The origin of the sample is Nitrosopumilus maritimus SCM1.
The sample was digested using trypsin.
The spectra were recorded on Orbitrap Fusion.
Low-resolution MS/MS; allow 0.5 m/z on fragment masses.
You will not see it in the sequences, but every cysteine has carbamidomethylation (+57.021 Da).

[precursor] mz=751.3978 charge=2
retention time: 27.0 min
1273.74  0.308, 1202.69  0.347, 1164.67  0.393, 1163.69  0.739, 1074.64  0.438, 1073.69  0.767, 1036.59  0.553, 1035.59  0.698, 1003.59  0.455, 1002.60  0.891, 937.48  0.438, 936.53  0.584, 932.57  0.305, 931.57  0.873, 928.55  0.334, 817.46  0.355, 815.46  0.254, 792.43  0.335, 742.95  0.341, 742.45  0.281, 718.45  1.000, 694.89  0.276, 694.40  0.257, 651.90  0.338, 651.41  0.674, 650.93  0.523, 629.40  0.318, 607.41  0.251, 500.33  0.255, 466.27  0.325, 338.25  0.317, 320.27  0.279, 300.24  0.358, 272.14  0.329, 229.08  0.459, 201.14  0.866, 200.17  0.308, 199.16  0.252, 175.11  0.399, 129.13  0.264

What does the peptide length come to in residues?
14 residues in total.

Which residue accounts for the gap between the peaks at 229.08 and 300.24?
The gap is 71.16, which matches alanine (A), residue mass 71.04.

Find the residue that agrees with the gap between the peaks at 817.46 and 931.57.
Gap: 114.11 | Match: asparagine (N) | Residue mass: 114.04

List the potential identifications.
DIAEAANVTEVTIR (very high)

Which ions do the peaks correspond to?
{"y1": 175.11, "a2": 201.14, "b2": 229.08, "a3": 272.14, "b3": 300.24, "y8^2": 466.27, "b5": 500.33, "y6": 718.45, "p-H2O^2": 742.45, "y7": 817.46, "y8": 931.57, "y8 isotope": 932.57, "y9": 1002.60, "y9 isotope": 1003.59, "y10": 1073.69, "y10 isotope": 1074.64, "y11": 1202.69, "y12": 1273.74}